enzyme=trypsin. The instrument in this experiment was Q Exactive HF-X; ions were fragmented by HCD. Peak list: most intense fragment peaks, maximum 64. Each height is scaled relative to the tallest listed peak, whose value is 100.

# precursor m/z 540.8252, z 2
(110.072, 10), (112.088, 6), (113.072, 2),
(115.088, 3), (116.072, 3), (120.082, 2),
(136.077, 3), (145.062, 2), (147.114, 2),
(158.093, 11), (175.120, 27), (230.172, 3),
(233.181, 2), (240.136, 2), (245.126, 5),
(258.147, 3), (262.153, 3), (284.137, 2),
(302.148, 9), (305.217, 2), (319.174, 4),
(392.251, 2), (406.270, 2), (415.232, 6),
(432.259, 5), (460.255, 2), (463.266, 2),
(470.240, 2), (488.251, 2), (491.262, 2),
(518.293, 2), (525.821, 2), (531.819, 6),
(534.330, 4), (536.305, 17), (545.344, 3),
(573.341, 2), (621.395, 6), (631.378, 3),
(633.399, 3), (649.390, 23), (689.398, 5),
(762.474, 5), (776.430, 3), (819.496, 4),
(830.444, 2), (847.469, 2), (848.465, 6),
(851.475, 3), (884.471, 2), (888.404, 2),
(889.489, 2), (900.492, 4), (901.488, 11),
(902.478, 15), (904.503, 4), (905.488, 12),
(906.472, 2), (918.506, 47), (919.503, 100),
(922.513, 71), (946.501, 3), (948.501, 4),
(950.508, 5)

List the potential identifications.
[TMTpro]-SGSIIGSR
Confidence: high, 99%
Other possibilities: n/a

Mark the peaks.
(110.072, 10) [unassigned], (112.088, 6) [immonium R-NH3], (113.072, 2) [unassigned],
(115.088, 3) [unassigned], (116.072, 3) [unassigned], (120.082, 2) [unassigned],
(136.077, 3) [unassigned], (145.062, 2) [unassigned], (147.114, 2) [unassigned],
(158.093, 11) [y1-NH3], (175.120, 27) [y1], (230.172, 3) [unassigned],
(233.181, 2) [unassigned], (240.136, 2) [internal-GSI-H2O], (245.126, 5) [y2-NH3],
(258.147, 3) [internal-GSI], (262.153, 3) [y2], (284.137, 2) [unassigned],
(302.148, 9) [y3-NH3], (305.217, 2) [whole tag], (319.174, 4) [y3],
(392.251, 2) [b1], (406.270, 2) [unassigned], (415.232, 6) [y4-NH3],
(432.259, 5) [y4], (460.255, 2) [unassigned], (463.266, 2) [unassigned],
(470.240, 2) [unassigned], (488.251, 2) [unassigned], (491.262, 2) [unassigned],
(518.293, 2) [b3-H2O], (525.821, 2) [unassigned], (531.819, 6) [p-H2O++],
(534.330, 4) [unassigned], (536.305, 17) [b3], (545.344, 3) [y5],
(573.341, 2) [unassigned], (621.395, 6) [a4], (631.378, 3) [b4-H2O],
(633.399, 3) [unassigned], (649.390, 23) [b4], (689.398, 5) [y7],
(762.474, 5) [b5], (776.430, 3) [unassigned], (819.496, 4) [b6],
(830.444, 2) [unassigned], (847.469, 2) [unassigned], (848.465, 6) [unassigned],
(851.475, 3) [unassigned], (884.471, 2) [unassigned], (888.404, 2) [unassigned],
(889.489, 2) [unassigned], (900.492, 4) [unassigned], (901.488, 11) [unassigned],
(902.478, 15) [unassigned], (904.503, 4) [unassigned], (905.488, 12) [unassigned],
(906.472, 2) [unassigned], (918.506, 47) [unassigned], (919.503, 100) [unassigned],
(922.513, 71) [unassigned], (946.501, 3) [unassigned], (948.501, 4) [unassigned],
(950.508, 5) [unassigned]